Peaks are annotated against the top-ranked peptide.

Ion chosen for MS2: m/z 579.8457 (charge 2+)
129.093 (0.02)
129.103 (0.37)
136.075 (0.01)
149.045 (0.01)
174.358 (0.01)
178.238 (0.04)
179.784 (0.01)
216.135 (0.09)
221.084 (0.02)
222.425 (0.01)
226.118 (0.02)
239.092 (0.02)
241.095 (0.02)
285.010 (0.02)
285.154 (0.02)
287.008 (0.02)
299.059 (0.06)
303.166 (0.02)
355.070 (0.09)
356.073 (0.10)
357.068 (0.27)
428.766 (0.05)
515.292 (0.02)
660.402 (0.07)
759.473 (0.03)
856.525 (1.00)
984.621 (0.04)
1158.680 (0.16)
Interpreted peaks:
856.525	y8+
1158.680	p+
216.135	int. SK
660.402	y6+
428.766	y8++
984.621	y9+
759.473	y7+
285.154	b3-H2O+
303.166	b3+
Assignment: SSKPVTLVTAR (90%)
Modifications: none; Elemental formula: C50H91N15O16; Theoretical neutral mass: 1157.6768 Da; Mass error: +0.0 ppm; Explained intensity: 57%; Bond coverage: 4 of 10; Protein match: Nicastrin (LOC113492661, A0A7E5VCS3); Position in protein: 253-263; Neutral mass: 1157.677 Da; Residues the ladder does not order: T6-R11

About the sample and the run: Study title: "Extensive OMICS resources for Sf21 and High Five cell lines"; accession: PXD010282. Species listed for the study: Spodoptera frugiperda and Trichoplusia ni. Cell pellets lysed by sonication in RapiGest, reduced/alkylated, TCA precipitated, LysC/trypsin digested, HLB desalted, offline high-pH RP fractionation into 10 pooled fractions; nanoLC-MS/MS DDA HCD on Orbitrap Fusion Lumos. Digestion: trypsin. Note that fragments of known charge are reported as if singly charged.